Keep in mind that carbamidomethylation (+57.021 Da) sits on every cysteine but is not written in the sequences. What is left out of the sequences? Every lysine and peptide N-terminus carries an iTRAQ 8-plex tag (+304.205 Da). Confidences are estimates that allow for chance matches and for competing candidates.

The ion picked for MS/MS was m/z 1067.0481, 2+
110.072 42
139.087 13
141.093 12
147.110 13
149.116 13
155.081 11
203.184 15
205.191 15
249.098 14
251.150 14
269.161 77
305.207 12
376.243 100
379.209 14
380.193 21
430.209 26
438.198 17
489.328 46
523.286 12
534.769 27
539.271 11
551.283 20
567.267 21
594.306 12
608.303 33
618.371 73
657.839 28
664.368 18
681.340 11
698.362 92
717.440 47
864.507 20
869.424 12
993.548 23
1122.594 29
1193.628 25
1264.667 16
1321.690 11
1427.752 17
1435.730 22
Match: AIEVFEEAAGNPGFQHL
Reliability: high
Molecular formula: C90[13C]7H145N24[15N]O29; Theoretical neutral mass: 2132.0845 Da; Precursor error: -1.3 ppm; Intensity explained: 71%; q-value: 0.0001; Source protein: Xanthine dehydrogenase (C7M84_013571, A0A3R7NW33); Residues: 305-321; Protein's organism: Penaeus vannamei; Order not fixed by the main ion series: P12-Q15, H16-L17
Annotation: 376.243 b1, 698.362 y6, 269.161 y2, 618.371 b3, 717.440 b4, 489.328 b2, 110.072 immonium H, 1122.594 b7, 430.209 int(PGFQ), 1193.628 b8, 993.548 b6, 1435.730 b11, 380.193 y3-NH3, 567.267 int(PGFQH), 864.507 b5, 1264.667 b9, 251.150 y2-H2O, 379.209 y3-H2O, 869.424 y8, 155.081 int(PG), 681.340 y6-NH3, 1321.690 b10

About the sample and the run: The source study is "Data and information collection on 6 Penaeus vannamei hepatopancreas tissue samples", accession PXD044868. Species: Penaeus vannamei. The sample: material: hepatopancreas; treatment: white spot syndrome virus infection; time: 12 h post infection. Proteolytic enzyme: trypsin. Measured on Q Exactive HF.